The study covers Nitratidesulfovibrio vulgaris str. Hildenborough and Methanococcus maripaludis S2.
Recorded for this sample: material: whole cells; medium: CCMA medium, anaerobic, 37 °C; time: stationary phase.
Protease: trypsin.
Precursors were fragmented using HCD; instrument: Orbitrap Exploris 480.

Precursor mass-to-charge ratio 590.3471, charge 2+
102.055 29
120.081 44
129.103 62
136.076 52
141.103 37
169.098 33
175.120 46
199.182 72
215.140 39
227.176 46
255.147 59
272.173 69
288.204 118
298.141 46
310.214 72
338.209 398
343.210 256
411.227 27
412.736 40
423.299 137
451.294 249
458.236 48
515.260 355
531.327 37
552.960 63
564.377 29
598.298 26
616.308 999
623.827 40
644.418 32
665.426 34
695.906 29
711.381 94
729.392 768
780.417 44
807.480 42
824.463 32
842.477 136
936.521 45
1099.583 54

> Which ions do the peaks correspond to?
141.103 = int. AP-CO | 169.098 = int. AP | 175.120 = y1 | 199.182 = int. LL-CO | 215.140 = int. LT | 227.176 = int. LL | 255.147 = y2-NH3 | 272.173 = y2 | 310.214 = a3 | 338.209 = b3 | 343.210 = y3 | 412.736 = y8-H2O++ | 423.299 = a4 | 451.294 = b4 | 458.236 = y4 | 515.260 = y5 | 564.377 = b5 | 598.298 = y6-H2O | 616.308 = y6 | 665.426 = b6 | 711.381 = y7-H2O | 729.392 = y7 | 824.463 = y8-H2O | 842.477 = y8

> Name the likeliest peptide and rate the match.
[-17.0265]-QLLLLTGDAPR
Reliability: almost certain
Probably co-isolated: IPAEIFYEYIKDLR, charge 3, m/z 590.66; its peaks: 288.204 = y2 | 411.227 = b4 | 531.327 = y4 | 807.480 = y6 | 936.521 = y7 | 1099.583 = y8